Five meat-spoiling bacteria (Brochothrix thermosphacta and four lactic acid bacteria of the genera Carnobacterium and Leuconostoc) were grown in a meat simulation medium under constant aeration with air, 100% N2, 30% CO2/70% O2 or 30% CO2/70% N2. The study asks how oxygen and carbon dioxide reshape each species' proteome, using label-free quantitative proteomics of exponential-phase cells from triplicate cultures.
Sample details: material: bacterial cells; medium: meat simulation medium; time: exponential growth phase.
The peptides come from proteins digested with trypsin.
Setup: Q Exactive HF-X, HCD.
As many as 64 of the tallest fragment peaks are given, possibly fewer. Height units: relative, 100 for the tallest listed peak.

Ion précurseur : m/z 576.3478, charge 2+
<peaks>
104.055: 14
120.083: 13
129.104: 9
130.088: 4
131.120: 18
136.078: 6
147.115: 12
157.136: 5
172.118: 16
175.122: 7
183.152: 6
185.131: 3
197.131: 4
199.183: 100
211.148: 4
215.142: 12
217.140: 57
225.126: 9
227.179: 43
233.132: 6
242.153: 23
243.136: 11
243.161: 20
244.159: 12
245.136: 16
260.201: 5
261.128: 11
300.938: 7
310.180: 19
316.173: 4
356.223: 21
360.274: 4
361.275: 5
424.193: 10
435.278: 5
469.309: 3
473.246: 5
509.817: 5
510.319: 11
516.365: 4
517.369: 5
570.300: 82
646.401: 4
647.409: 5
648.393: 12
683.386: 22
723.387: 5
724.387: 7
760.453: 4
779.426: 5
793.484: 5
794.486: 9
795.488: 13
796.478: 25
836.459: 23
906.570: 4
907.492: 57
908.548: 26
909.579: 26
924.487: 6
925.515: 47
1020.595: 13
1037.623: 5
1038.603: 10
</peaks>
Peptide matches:
1. LLEILPYYK (99%)
Modifications: none
Molecular formula: C58H90N10O14
Mass error: +15.0 ppm
Share of listed intensity explained: 51%
Backbone bonds with an ion: 8 of 8
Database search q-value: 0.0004
Order not shown by the fragments: none
Annotation: 147.115: y1 | 310.180: y2 | 473.246: y3 | 570.300: y4 | 683.386: y5 | 796.478: y6 | 925.515: y7 | 1038.603: y8 | 227.179: b2 | 356.223: b3 | 469.309: b4 | 129.104: y1-H2O | 130.088: y1-NH3 | 1020.595: y8-H2O | 199.183: a2 | 183.152: internal LP-CO | 211.148: internal LP | 215.142: internal LE-CO | 225.126: internal LE-H2O | 233.132: internal PY-CO | 243.136: internal LE | 261.128: internal PY | 424.193: internal PYY | 136.078: Imm-Y
Likely interfering peptide: MLAGMNVFIR, 2+, precursor 576.31. Ions: 175.122: y1 | 245.136: b2 | 316.173: b3 | 435.278: y3 | 648.393: y5 | 836.459: y7 | 907.492: y8